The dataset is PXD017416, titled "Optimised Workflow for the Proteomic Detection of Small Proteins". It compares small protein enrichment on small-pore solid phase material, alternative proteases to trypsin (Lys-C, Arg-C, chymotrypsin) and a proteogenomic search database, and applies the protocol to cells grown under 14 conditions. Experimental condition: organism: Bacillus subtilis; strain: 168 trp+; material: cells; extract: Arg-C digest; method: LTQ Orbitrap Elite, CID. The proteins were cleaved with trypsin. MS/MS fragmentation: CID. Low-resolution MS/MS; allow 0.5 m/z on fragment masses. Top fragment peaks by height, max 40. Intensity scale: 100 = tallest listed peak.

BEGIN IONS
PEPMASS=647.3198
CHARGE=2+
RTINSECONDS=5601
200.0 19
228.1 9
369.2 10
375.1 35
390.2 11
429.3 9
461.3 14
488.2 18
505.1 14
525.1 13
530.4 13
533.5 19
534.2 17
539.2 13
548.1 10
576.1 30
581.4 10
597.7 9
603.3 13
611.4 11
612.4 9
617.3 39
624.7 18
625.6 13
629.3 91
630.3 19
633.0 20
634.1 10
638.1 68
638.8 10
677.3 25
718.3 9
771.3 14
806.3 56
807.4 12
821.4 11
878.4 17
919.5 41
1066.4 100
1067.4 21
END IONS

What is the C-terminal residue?
K (lysine).

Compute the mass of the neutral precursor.
Applying (m/z − 1.00728) × 2 yields 1292.625 Da.

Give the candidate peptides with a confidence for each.
* NIFLETADNEK, confident, 99%

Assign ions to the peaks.
1066.4 (y9), 638.1 (precursor-H2O++), 806.3 (y7), 919.5 (y8), 617.3 (b5), 375.1 (b3), 576.1 (y5), 677.3 (y6), 1067.4 (y9 M+1), 200.0 (a2), 488.2 (b4), 771.3 (b7-H2O), 505.1 (y4), 807.4 (y7 M+1), 390.2 (y3), 718.3 (b6), 228.1 (b2)

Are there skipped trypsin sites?
Count: 0.

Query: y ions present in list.
y3, y4, y5, y6, y7, y8 and y9.

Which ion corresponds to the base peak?
What appears at m/z 1066.4 is y9, namely the last 9 residues (FLETADNEK), charge 1+.